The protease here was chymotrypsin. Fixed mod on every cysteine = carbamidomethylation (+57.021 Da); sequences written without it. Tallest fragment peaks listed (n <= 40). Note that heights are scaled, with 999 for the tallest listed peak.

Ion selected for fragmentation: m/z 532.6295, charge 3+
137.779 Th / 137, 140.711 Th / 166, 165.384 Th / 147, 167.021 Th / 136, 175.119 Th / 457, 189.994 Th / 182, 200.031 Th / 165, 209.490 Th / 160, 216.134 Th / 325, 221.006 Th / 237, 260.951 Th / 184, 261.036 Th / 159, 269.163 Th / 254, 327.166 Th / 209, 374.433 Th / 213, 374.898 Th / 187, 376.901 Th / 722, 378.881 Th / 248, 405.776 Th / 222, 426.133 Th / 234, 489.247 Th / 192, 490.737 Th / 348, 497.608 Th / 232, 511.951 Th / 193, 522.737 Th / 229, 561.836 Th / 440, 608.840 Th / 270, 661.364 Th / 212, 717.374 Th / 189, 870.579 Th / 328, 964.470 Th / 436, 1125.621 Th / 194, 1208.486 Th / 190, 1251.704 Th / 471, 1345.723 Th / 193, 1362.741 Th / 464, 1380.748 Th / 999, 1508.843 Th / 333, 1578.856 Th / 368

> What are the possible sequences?
SKEEHDAKIARRR (prob. 0.99)

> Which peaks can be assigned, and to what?
175.119 y1; 870.579 y7; 561.836 y9^2; 1251.704 y10; 1380.748 y11; 1508.843 y12; 216.134 b2; 1362.741 y11-H2O; 327.166 b3-H2O

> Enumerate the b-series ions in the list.
b2.

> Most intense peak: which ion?
At m/z 1380.748: y11, corresponding to the last 11 residues (EEHDAKIARRR), charge 1+.

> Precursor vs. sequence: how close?
Theoretical m/z 532.6290; mass error +0.9 ppm.

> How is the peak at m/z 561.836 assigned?
The identity of the m/z 561.836 peak is y9^2: the last 9 residues (HDAKIARRR), charge 2+.